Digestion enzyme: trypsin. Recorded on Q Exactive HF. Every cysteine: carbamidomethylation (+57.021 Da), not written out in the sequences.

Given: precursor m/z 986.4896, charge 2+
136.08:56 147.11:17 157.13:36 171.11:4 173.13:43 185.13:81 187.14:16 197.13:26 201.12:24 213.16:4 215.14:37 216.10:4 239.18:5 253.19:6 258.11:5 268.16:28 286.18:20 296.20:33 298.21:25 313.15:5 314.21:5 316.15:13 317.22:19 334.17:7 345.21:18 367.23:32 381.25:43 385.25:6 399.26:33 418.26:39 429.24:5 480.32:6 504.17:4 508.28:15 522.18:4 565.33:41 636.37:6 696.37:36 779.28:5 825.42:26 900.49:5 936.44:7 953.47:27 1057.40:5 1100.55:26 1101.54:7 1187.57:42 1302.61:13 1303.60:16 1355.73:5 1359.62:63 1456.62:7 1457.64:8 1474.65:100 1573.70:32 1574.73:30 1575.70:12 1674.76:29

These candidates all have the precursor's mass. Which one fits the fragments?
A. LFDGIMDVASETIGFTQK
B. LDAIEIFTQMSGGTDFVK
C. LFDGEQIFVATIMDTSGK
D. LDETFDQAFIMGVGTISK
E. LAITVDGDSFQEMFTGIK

Answer: E
Matching b and y ions: 1 for A, 2 for B, 1 for C, 1 for D and 17 for E.

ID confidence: 99%
Peak identities: y_1 (147.11) | y_3 (317.22) | y_4 (418.26) | y_5 (565.33) | y_6 (696.37) | y_7 (825.42) | y_8 (953.47) | y_9 (1100.55) | y_10 (1187.57) | y_11 (1302.61) | y_12 (1359.62) | y_13 (1474.65) | y_14 (1573.70) | y_15 (1674.76) | b_2 (185.13) | b_3 (298.21) | b_4 (399.26) | y_8-NH3 (936.44) | y_13-NH3 (1457.64) | b_4-H2O (381.25) | b_5-H2O (480.32) | a_2 (157.13) | TV-CO internal (173.13) | IT-CO internal (187.14) | IT-H2O internal (197.13) | TV internal (201.12) | IT internal (215.14) | QE internal (258.11) | AIT-H2O internal (268.16) | AIT internal (286.18) | ITV-H2O internal (296.20) | ITV internal (314.21) | TVD internal (316.15) | AITV internal (385.25) | ITVD internal (429.24)
Likely interfering peptide: LGYVSLEFAQQSNDDYLLTYKYPTK, charge 3, m/z 986.16; its peaks: b_2 (171.11) | b_3 (334.17) | y_3 (345.21) | y_4 (508.28) | y_5 (636.37)